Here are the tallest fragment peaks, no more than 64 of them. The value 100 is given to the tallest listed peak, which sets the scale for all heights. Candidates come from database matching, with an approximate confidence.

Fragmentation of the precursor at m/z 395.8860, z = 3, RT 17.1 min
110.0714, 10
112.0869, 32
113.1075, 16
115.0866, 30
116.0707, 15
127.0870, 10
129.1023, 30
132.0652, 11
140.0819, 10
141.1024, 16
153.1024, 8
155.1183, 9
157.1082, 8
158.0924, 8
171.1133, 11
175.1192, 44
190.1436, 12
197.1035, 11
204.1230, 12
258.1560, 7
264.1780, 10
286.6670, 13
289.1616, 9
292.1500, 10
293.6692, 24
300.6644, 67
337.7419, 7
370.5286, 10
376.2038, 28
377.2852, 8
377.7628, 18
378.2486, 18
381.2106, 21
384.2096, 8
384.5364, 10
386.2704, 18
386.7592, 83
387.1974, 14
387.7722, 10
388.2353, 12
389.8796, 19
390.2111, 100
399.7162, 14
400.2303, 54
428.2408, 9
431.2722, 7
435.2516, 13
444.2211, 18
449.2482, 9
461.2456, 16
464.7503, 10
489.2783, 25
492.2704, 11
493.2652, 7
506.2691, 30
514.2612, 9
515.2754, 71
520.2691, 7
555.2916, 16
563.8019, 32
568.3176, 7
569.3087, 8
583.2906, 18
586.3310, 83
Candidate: RTEGRPTVNR
Reliability: 0.99
Modifications: none; Chemical formula: C47H84N20O16; Calculated monoisotopic mass: 1184.6374 Da; Precursor mass error: -1.0 ppm; Cleavages seen: 9 of 9; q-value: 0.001; Protein: Angiomotin-like protein 1 (AMOTL1, Q8IY63); Residues: 229-238; Stretches of unproven order: none
Identified fragments:
110.0714, 10 "?"
112.0869, 32 "immonium R-17"
113.1075, 16 "?"
115.0866, 30 "?"
116.0707, 15 "?"
127.0870, 10 "?"
129.1023, 30 "?"
132.0652, 11 "?"
140.0819, 10 "?"
141.1024, 16 "?"
153.1024, 8 "?"
155.1183, 9 "?"
157.1082, 8 "y(1)-18"
158.0924, 8 "y(1)-17"
171.1133, 11 "?"
175.1192, 44 "y(1)"
190.1436, 12 "?"
197.1035, 11 "?"
204.1230, 12 "?"
258.1560, 7 "b(2)"
264.1780, 10 "?"
286.6670, 13 "?"
289.1616, 9 "y(2)"
292.1500, 10 "b(5)-17^2"
293.6692, 24 "y(5)^2"
300.6644, 67 "b(5)^2"
337.7419, 7 "?"
370.5286, 10 "?"
376.2038, 28 "?"
377.2852, 8 "?"
377.7628, 18 "?"
378.2486, 18 "?"
381.2106, 21 "?"
384.2096, 8 "?"
384.5364, 10 "?"
386.2704, 18 "?"
386.7592, 83 "?"
387.1974, 14 "b(3)"
387.7722, 10 "?"
388.2353, 12 "?"
389.8796, 19 "precursor-18^3"
390.2111, 100 "precursor-17^3"
399.7162, 14 "b(7)^2"
400.2303, 54 "y(7)^2"
428.2408, 9 "?"
431.2722, 7 "?"
435.2516, 13 "?"
444.2211, 18 "b(4)"
449.2482, 9 "b(8)^2"
461.2456, 16 "?"
464.7503, 10 "y(8)^2"
489.2783, 25 "y(4)"
492.2704, 11 "?"
493.2652, 7 "?"
506.2691, 30 "b(9)^2"
514.2612, 9 "?"
515.2754, 71 "y(9)^2"
520.2691, 7 "?"
555.2916, 16 "?"
563.8019, 32 "?"
568.3176, 7 "y(5)-18"
569.3087, 8 "y(5)-17"
583.2906, 18 "b(5)-17"
586.3310, 83 "y(5)"

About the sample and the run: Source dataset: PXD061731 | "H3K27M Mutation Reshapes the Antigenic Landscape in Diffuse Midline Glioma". Material from Homo sapiens was analysed. Cell pellets lysed in CHAPS buffer; HLA-I complexes immunoprecipitated with W6/32 on magnetic protein A beads; acid elution, C18 cleanup, stepwise acetonitrile fractions pooled into three pools; nanoLC C18 90-min gradient, Orbitrap Exploris 480 DDA, HCD. Conditions of this sample: strain: BT245; material: cells; genotype: H3K27M knockout (mutant H3F3A allele disrupted); health: diffuse midline glioma, H3K27-altered; treatment: untreated; medium: tumour stem medium; extract: HLA class I immunoprecipitation (W6/32). Undigested sample; no protease applied. Setup: Orbitrap Exploris 480, HCD.